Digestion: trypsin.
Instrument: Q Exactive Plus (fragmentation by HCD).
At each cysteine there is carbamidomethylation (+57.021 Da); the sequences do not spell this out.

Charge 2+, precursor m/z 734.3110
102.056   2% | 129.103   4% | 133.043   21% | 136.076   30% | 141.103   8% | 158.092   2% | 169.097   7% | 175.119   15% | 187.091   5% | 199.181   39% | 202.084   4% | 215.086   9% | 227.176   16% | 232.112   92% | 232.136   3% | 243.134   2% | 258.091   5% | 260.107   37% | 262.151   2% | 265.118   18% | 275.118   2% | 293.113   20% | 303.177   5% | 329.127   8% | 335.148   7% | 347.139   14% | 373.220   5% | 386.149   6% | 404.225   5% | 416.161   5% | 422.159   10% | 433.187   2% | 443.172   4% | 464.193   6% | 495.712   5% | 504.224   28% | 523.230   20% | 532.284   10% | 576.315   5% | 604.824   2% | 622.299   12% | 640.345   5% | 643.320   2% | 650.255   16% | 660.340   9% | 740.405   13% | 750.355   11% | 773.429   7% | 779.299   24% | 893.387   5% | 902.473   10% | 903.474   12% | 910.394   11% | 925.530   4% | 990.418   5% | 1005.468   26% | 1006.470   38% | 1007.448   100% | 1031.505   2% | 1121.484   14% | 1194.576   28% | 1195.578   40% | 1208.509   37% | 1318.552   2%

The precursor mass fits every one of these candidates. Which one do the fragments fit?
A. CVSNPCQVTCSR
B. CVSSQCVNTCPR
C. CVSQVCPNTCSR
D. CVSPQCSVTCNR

The answer is A. Matched ions (b and y): 12 for A, 5 for B, 7 for C and 5 for D.

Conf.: secure
Fragment matches:
m/z 133.043: a1
m/z 158.092: y1-NH3
m/z 175.119: y1
m/z 202.084: internal SN
m/z 232.112: a2
m/z 258.091: internal PC
m/z 260.107: b2
m/z 262.151: y2
m/z 329.127: b3-H2O
m/z 347.139: b3
m/z 386.149: internal PCQ
m/z 443.172: b4-H2O
m/z 495.712: y8-NH3(2+)
m/z 504.224: y8(2+)
m/z 523.230: y4
m/z 622.299: y5
m/z 750.355: y6
m/z 910.394: y7
m/z 990.418: y8-NH3
m/z 1007.448: y8
m/z 1121.484: y9
m/z 1208.509: y10